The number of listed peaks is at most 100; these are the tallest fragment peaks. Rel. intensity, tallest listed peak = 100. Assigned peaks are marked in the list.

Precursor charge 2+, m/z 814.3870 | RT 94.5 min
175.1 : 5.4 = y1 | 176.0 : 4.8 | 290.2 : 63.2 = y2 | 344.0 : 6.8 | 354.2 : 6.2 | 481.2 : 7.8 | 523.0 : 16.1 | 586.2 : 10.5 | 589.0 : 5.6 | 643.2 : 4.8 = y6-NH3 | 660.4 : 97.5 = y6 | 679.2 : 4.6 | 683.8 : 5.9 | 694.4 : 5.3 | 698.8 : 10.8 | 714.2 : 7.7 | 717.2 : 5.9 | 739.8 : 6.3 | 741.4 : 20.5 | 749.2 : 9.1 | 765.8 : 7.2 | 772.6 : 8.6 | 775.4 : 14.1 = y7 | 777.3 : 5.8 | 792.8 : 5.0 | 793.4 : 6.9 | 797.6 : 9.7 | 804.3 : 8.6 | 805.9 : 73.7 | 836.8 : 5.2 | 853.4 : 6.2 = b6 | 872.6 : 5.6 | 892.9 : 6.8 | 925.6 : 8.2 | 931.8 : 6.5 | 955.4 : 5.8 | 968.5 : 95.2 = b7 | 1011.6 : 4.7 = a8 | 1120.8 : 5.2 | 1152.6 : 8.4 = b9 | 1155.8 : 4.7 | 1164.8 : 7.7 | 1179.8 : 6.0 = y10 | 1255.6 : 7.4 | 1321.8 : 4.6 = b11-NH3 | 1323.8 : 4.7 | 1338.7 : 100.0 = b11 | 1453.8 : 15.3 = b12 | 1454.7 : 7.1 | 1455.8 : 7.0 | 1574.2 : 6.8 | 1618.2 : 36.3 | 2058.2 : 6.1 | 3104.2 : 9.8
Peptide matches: {"RYEQYLDALADDR": 0.99}
Molecular formula: C70H106N20O25
Monoisotopic mass: 1626.7638 Da
Error: -2.7 ppm
Explained intensity: 52%
Cleavages seen: 6 of 12
Species: Desulfonema magnum
Measured neutral mass: 1626.759 Da
Order not shown by the fragments: R1-E3, Q4-L6, A8-L9, A10-D11

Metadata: The material is from Desulfonema magnum str. Montpellier. For digestion, trypsin was used. These spectra were measured on Bruker Daltonics amaZon series. Low-resolution MS/MS; allow 0.5 m/z on fragment masses.